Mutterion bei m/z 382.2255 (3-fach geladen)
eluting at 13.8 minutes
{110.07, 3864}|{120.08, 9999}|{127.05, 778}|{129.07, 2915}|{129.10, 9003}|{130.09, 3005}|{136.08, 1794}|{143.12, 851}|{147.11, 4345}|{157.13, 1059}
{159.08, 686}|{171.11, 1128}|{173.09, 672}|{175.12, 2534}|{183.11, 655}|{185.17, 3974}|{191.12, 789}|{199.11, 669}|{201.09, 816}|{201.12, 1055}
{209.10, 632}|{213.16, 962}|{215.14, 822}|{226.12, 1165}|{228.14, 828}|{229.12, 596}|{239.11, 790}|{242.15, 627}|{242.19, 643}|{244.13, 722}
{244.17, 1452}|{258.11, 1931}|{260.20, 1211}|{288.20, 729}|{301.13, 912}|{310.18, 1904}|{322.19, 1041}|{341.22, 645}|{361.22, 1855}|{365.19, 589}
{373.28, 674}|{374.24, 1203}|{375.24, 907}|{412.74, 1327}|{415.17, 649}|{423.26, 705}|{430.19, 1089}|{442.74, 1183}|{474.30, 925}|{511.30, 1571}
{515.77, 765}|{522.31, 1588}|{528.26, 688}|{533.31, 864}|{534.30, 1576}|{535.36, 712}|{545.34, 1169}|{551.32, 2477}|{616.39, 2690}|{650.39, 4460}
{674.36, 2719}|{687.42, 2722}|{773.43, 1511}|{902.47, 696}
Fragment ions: y1-H2O 129.10, y1-NH3 130.09, y1 147.11, b2-H2O 226.12, y2-H2O 242.19, b2 244.13, y2 260.20, y3 373.28, b4 430.19
Best hit: DKDAVDKLLK
Conf.: 90%
Mods: none
Calculated monoisotopic mass: 1143.6499 Da
Error: +4.1 ppm
Matched intensity: 21%
Backbone bonds with an ion: 5 of 9
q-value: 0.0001
Protein's organism: Homo sapiens
Precursor neutral mass: 1143.655 Da
Residues whose order the peaks leave open: D1-K2, D3-A4, V5-K7
Another precursor seems to contribute: IGAEVYHNLK, charge 3, m/z 381.88; its peaks: b2 171.11, b3 242.15, y3 374.24, y4 511.30, y5 674.36, y6 773.43, y7 902.47

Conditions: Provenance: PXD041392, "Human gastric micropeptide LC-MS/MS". The sample under study is from Homo sapiens. For digestion, trypsin was used. How were the spectra acquired? On Orbitrap Fusion Lumos, using HCD.